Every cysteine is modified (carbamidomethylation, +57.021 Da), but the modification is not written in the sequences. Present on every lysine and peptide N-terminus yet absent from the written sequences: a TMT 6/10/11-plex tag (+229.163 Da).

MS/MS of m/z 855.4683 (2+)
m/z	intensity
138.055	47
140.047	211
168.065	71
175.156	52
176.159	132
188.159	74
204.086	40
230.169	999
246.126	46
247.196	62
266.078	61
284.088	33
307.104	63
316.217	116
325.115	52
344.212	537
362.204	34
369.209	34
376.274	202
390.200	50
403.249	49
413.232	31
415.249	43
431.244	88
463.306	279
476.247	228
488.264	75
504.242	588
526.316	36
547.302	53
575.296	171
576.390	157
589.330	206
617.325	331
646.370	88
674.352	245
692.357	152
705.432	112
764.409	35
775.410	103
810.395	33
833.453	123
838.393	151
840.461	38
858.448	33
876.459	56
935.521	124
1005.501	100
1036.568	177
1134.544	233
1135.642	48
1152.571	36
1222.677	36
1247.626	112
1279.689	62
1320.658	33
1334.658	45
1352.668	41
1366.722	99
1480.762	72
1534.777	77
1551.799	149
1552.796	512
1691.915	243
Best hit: NSGSVTTEEISK [99%]
PTMs: only the fixed ones | Explained intensity: 48% | Bond coverage: 11 of 11 | Measured neutral mass: 1708.922 Da | Residues the ladder does not order: none
Assigned peaks:
230.169: tag ion
344.212: b1+
463.306: y2+
1134.544: b9+
376.274: y1+
1036.568: y7+
575.296: b4+
576.390: y3+
935.521: y6+
316.217: a1+
1247.626: b10+
705.432: y4+
775.410: b6+
1005.501: b8+
1366.722: y11+
431.244: b2+
488.264: b3+
1279.689: y10+
876.459: b7+
547.302: a4+
403.249: a2+
1135.642: y8+
1334.658: b11+
1222.677: y9+
858.448: b7-H2O+
413.232: b2-H2O+

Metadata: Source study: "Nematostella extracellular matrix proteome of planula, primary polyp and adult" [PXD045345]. Sampled organism(s): Nematostella vectensis. Sample details: material: decellularized mesoglea (extracellular matrix). The protease used was trypsin. Instrument of acquisition: Q Exactive.